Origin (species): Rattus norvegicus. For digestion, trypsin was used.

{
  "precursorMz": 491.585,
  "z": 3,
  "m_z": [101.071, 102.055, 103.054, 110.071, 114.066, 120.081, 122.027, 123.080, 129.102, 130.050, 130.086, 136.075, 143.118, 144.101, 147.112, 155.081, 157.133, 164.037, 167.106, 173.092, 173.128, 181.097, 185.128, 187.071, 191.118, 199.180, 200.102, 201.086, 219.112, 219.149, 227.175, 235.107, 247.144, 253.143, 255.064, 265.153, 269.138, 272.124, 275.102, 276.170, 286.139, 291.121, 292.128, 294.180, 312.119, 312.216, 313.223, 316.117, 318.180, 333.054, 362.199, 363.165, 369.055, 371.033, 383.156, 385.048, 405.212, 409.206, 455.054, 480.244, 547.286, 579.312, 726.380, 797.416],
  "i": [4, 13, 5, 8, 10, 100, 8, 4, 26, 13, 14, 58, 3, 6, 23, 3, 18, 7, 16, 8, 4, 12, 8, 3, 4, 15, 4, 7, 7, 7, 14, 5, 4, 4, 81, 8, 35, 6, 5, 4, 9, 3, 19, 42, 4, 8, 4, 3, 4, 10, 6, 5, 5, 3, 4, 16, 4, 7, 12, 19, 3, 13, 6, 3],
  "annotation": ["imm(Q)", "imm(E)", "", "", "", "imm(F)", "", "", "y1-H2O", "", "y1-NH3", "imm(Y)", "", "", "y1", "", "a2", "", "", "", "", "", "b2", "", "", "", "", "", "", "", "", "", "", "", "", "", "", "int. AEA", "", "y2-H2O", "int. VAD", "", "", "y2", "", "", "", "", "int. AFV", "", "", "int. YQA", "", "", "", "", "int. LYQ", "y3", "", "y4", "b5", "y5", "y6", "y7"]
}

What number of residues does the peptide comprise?
Residue count: 13.

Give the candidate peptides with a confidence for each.
1) ALYQAEAFVADFK | very high, 99%

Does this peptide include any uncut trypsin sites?
No.

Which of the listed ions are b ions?
b2 and b5.

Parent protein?
Serine protease inhibitor A3K (Serpina3k, P05545), residues 155 to 167; the same sequence is also encoded elsewhere (other genes: 1).